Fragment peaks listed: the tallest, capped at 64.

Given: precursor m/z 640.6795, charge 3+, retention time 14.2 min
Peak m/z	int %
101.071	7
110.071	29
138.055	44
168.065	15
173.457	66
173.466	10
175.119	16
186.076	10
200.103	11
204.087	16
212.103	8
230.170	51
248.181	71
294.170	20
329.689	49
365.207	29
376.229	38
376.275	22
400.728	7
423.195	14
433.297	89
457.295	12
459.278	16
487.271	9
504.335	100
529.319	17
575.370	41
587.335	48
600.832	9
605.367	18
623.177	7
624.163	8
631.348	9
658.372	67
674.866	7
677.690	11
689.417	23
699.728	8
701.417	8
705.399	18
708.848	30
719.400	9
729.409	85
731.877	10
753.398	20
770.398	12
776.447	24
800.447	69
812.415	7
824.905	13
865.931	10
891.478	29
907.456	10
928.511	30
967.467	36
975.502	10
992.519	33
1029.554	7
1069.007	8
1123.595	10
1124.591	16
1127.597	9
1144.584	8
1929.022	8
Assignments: imm. Q = 101.071, internal-AQ = 200.103, intact tag = 230.170, y1 = 376.275, y2 = 433.297, b3 = 459.278, y3 = 504.335, y4 = 575.370, b4 = 587.335, b5 = 658.372, y5 = 689.417, a6 = 701.417, b6 = 729.409, y6 = 776.447, b7 = 800.447, y7 = 891.478, b8 = 928.511, y8-NH3 = 975.502, y8 = 992.519, b9 = 1029.554, b10 = 1144.584
Match: (+229.16)-SAAQAAAQTN(+0.98)SNAAGK(+229.16)
Certainty: very strong
Mods: a TMT 6/10/11-plex tag on the N-terminus, deamidation on N10 and a TMT 6/10/11-plex tag on K16
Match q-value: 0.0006
Neutral mass: 1919.017 Da

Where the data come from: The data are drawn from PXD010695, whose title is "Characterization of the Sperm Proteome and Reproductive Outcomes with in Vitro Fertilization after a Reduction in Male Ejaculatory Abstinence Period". The sample was obtained from Homo sapiens. Sample conditions: material: sperm from semen; clinical group: normal. Proteins were proteolysed with trypsin. How were the spectra acquired? On Orbitrap Fusion, using HCD.